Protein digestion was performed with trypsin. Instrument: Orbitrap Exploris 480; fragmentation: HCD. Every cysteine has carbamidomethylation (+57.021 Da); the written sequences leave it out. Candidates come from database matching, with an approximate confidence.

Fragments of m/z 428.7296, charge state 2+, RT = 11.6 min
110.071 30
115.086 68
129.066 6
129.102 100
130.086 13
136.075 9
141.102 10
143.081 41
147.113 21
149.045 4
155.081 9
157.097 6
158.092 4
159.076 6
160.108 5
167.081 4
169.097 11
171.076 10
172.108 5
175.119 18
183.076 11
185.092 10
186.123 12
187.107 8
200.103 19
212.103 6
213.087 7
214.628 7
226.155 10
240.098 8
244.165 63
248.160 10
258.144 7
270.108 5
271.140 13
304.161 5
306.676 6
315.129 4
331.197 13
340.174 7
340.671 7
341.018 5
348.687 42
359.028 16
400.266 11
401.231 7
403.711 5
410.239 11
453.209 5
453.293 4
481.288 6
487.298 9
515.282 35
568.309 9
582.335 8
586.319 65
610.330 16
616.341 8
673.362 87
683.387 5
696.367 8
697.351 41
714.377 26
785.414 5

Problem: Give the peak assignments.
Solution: 147.113 [y1 +K] | 244.165 [y2 +P] | 331.197 [y3 +S] | 214.628 [y4^2+ +P] | 515.282 [y5 +S] | 258.144 [y5^2+] | 586.319 [y6 +A] | 714.377 [y7 +Q] | 785.414 [y8 +A] | 143.081 [b2 +AA] | 271.140 [b3 +Q] | 129.102 [y1-H2O] | 130.086 [y1-NH3] | 226.155 [y2-H2O] | 410.239 [y4-H2O] | 568.309 [y6-H2O] | 696.367 [y7-H2O] | 697.351 [y7-NH3] | 348.687 [y7-H2O^2+] | 115.086 [a2] | 157.097 [internal SP-CO] | 159.076 [internal AS] | 167.081 [internal SP-H2O] | 172.108 [internal AQ-CO] | 185.092 [internal SP] | 200.103 [internal AQ]

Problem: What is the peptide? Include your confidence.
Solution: AAQASPSPK - 99%